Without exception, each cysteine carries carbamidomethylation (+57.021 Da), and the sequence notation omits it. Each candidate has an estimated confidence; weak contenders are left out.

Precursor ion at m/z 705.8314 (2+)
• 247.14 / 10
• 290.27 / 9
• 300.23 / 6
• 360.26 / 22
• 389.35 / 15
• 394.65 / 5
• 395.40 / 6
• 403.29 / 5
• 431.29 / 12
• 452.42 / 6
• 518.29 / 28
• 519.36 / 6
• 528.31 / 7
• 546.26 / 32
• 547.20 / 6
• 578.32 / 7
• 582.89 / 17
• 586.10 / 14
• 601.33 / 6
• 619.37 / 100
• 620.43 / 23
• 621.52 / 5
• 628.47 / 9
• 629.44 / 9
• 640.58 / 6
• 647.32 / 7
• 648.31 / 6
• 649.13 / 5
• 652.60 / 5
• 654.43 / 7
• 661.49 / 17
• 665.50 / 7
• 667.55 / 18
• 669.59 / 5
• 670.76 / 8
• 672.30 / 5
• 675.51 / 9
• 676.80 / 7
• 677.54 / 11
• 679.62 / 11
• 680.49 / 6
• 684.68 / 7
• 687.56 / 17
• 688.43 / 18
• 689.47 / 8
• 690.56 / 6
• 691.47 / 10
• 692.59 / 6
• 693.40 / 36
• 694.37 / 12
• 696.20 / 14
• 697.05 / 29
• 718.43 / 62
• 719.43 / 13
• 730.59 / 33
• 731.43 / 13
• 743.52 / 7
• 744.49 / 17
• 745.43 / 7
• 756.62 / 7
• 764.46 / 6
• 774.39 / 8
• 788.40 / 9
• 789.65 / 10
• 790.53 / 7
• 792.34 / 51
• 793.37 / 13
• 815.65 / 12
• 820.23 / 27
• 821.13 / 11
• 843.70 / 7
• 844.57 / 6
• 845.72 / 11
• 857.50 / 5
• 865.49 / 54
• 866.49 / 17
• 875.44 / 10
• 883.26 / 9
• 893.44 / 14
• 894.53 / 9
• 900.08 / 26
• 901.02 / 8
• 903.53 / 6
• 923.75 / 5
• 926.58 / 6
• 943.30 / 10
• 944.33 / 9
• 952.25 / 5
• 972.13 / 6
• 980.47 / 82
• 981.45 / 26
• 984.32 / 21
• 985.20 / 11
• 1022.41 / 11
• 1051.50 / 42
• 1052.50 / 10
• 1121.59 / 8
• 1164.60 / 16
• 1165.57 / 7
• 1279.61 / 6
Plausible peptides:
1. MDLADFVTEVDR (confidence 99%)
Modifications: none
Monoisotopic mass: 1409.6497 Da
Explained intensity: 58%
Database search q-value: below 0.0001
Neutral mass: 1409.648 Da
Residues the ladder does not order: D11-R12
Annotation: b2+ = 247.14; y2+ = 290.27; b3+ = 360.26; y3+ = 389.35; a4+ = 403.29; b4+ = 431.29; y4+ = 518.29; y4+ isotope = 519.36; b5-H2O+ = 528.31; b5+ = 546.26; b5+ isotope = 547.20; y10++ = 582.89; y5-H2O+ = 601.33; y5+ = 619.37; y5+ isotope = 620.43; b6+ = 693.40; b6+ isotope = 694.37; precursor-H2O++ = 697.05; y6+ = 718.43; y6+ isotope = 719.43; b7-H2O+ = 774.39; b7+ = 792.34; b7+ isotope = 793.37; y7+ = 865.49; y7+ isotope = 866.49; b8-H2O+ = 875.44; b8+ = 893.44; b8+ isotope = 894.53; y8+ = 980.47; y8+ isotope = 981.45; b9+ = 1022.41; y9+ = 1051.50; y9+ isotope = 1052.50; b10+ = 1121.59; y10+ = 1164.60; y10+ isotope = 1165.57; y11+ = 1279.61

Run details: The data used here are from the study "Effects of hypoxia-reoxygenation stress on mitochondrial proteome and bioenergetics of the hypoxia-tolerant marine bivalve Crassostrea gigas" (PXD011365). Species of origin: Magallana gigas. Digestion of the proteins employed trypsin. Fragment tolerance: 0.5 m/z.